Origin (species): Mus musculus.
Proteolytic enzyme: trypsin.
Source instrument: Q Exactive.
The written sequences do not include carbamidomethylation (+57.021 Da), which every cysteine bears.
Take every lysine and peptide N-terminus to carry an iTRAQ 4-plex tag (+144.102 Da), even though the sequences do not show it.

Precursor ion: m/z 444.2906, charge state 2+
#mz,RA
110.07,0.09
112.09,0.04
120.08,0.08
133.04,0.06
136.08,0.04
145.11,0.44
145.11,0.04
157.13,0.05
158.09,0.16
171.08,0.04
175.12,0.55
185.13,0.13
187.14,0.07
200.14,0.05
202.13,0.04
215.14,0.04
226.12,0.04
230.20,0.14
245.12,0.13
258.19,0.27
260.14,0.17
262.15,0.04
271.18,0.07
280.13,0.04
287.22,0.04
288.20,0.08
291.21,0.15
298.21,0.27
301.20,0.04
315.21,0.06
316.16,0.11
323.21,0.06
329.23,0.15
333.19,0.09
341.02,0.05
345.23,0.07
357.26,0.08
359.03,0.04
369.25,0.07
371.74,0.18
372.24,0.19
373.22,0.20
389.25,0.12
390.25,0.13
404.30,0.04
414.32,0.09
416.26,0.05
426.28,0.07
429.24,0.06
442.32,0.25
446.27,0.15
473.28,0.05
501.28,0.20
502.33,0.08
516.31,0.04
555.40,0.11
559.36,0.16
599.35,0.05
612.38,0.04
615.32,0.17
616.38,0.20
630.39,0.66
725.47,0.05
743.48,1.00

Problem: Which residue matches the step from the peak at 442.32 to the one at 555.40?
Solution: It works out to 113.08, which fits leucine or isoleucine (L/I) (residue mass 113.08).

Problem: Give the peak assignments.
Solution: 175.12 = y1 +R, 262.15 = y2 +S, 333.19 = y3 +A, 446.27 = y4 +L, 559.36 = y5 +L, 630.39 = y6 +A, 258.19 = b1 +L, 329.23 = b2 +A, 442.32 = b3 +L, 555.40 = b4 +L, 158.09 = y1-NH3, 245.12 = y2-NH3, 316.16 = y3-NH3, 429.24 = y4-NH3, 271.18 = y5-H2O++, 612.38 = y6-H2O, 230.20 = a1, 414.32 = a3, 298.21 = int ALL, 369.25 = int ALLA, 112.09 = imm(R-NH3), 145.11 = tag ion

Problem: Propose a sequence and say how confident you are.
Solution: LALLASR (prob. 99%)

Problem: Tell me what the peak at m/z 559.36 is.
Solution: The ion y5 gives the peak at m/z 559.36; it corresponds to the last 5 residues (LLASR), charge 1+.

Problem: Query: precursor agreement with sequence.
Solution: Referenced to the computed m/z of 444.2934, the error is -6.2 ppm.

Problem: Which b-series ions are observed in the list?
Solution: b1, b2, b3 and b4.

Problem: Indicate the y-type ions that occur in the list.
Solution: y1, y2, y3, y4, y5 and y6.